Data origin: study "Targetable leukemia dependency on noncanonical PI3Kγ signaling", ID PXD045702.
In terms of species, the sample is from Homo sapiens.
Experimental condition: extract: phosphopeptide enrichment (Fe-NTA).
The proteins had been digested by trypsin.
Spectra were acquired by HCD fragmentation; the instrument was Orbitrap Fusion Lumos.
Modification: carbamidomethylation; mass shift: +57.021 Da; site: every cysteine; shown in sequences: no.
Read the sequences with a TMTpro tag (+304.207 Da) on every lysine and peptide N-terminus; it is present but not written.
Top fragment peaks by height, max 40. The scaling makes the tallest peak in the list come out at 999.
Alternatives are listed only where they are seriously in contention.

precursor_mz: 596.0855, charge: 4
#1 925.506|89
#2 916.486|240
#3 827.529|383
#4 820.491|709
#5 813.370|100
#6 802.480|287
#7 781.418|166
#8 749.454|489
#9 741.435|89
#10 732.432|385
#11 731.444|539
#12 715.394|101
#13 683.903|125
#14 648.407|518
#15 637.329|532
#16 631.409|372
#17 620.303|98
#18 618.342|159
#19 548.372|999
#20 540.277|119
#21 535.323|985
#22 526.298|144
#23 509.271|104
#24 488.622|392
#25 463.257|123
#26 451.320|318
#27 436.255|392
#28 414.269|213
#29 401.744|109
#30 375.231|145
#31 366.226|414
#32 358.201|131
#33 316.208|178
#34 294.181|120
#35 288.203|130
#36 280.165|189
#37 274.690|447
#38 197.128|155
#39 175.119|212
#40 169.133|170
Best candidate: MVITAPPVTNQPVT[Phospho]PK, 0.99
Precursor mass error: +1.8 ppm | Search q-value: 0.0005 | From protein: Transcription initiation factor TFIID subunit 8 (TAF8, Q7Z7C8) | Protein positions: 117-132 | Protein's organism: Homo sapiens | Measured neutral mass: 2380.313 Da | Residues the ladder does not order: P6-Q11, P12-T14
Peak annotations:
  169.133 int PV-CO
  197.128 int PV
  274.690 y2(2+)
  294.181 int PPV
  316.208 y3-H3PO4(2+)
  414.269 y5-H3PO4(2+)
  436.255 b1
  451.320 y1
  463.257 y5(2+)
  509.271 int PPVTN
  535.323 b2
  540.277 int PVTNQ
  548.372 y2
  631.409 y3-H3PO4
  637.329 int PPVTNQ
  648.407 b3
  683.903 y10-H3PO4(2+)
  731.444 b4-H2O
  732.432 y11-H3PO4(2+)
  749.454 b4
  781.418 y11(2+)
  802.480 b5-H2O
  820.491 b5
  827.529 y5-H3PO4
  925.506 y5